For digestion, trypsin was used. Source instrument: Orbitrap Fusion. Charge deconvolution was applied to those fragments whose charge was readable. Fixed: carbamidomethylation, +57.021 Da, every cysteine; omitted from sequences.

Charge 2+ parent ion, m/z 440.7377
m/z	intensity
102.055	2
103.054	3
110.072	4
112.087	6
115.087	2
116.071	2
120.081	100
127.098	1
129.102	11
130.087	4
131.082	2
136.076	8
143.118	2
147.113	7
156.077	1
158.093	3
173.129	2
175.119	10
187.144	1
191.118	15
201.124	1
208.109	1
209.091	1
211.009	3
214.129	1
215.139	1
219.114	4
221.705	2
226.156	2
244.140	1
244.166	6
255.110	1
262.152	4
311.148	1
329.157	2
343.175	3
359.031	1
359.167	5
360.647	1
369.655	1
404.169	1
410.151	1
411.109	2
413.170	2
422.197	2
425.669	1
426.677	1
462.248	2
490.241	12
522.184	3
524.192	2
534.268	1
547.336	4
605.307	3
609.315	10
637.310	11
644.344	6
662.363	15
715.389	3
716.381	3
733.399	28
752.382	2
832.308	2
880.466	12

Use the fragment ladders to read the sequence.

With a charge of 2+, the precursor at m/z 440.7377 amounts to 879.461 Da as a neutral molecule.

Reading the y ions from the C-terminus, with water plus a proton (19.018) as the start:
y1 147.113: +128.095 = K
y2 244.166: +97.053 = P
y4 547.336: +303.170 = possibly F + R
y5 662.363: +115.027 = D
y6 733.399: +71.036 = A
How far from the last y ion to MH+? 147.07 = F

For the b series, read from the N-terminus and start from a proton (1.007):
b2 219.114: +218.107 = possibly A + F
b4 490.241: +271.127 = possibly D + R
b5 637.310: +147.069 = F
End of the b ladder to MH+ - H2O: 225.15 = possibly K + P

Across the two ladders, b 490.241 to the complement of y 547.336: 156.10 = R

Matched peptide: FADRFPK. Calculated mass: 879.460 Da.

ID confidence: firm, 99%
Ion assignments: imm F (120.081), y(6) (733.399), y(5) (662.363), a(2) (191.118), precursor (880.466), b(4) (490.241), y(1)-H2O (129.102), b(5) (637.310), a(5) (609.315), y(1) (147.113), y(2) (244.166), imm R-NH3 (112.087), y(4) (547.336), b(2) (219.114), y(1)-NH3 (130.087), y(6)-H2O (715.389), internal ADR (343.175), y(2)-H2O (226.156), a(4) (462.248)